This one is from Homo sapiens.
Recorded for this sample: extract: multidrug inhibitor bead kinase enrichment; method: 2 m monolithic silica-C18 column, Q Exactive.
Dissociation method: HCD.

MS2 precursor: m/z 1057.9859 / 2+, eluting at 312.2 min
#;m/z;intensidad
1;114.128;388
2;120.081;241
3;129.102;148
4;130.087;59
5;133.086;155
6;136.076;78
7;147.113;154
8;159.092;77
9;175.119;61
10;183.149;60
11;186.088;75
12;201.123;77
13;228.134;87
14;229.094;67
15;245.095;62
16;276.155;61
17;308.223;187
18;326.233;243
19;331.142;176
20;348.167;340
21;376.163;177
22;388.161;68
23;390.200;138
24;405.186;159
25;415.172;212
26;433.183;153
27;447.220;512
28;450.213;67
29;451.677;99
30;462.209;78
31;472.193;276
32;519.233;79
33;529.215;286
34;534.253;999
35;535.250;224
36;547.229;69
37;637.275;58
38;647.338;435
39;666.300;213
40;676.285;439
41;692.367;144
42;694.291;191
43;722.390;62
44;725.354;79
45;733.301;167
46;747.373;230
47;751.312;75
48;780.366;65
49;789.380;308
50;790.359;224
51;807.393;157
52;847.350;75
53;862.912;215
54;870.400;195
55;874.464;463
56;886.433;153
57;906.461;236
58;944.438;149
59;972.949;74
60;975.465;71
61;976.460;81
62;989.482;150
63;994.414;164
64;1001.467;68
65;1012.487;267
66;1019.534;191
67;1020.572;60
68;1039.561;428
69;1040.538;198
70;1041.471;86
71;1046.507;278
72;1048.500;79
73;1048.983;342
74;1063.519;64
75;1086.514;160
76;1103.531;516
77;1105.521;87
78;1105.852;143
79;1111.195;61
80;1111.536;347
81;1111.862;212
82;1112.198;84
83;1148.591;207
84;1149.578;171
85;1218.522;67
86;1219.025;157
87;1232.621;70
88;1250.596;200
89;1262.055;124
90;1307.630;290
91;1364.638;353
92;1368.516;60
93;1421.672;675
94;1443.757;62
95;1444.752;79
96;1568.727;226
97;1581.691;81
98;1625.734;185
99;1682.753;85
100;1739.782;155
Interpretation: GGGGFGGGFGGGFGGDGGLLSGNEK
How sure: near certain
Close rivals: none
Chemical formula: C91H131N27O32
Calculated monoisotopic mass: 2113.9453 Da
Matched intensity: 57%
Protein: Keratin, type I cytoskeletal 10 (KRT10, P13645)
Residues whose order the peaks leave open: G17-L19
Labelled peaks: 147.113 is y1; 276.155 is y2; 390.200 is y3; 447.220 is y4; 534.253 is y5; 647.338 is y6; 874.464 is y9; 989.482 is y10; 1046.507 is y11; 1103.531 is y12; 1250.596 is y13; 1307.630 is y14; 1364.638 is y15; 1421.672 is y16; 1568.727 is y17; 1625.734 is y18; 1682.753 is y19; 1739.782 is y20; 870.400 is y20^2; 229.094 is b4; 376.163 is b5; 433.183 is b6; 547.229 is b8; 694.291 is b9; 751.312 is b10; 1581.691 is b20; 129.102 is y1-18; 130.087 is y1-17; 1086.514 is y12-17; 415.172 is b6-18; 472.193 is b7-18; 529.215 is b8-18; 676.285 is b9-18; 733.301 is b10-18; 847.350 is b12-18; 994.414 is b13-18; 348.167 is a5; 405.186 is a6; 519.233 is a8; 666.300 is a9; 1048.983 is precursor-18^2; 201.123 is LS internal; 228.134 is GGL internal; 120.081 is Imm-F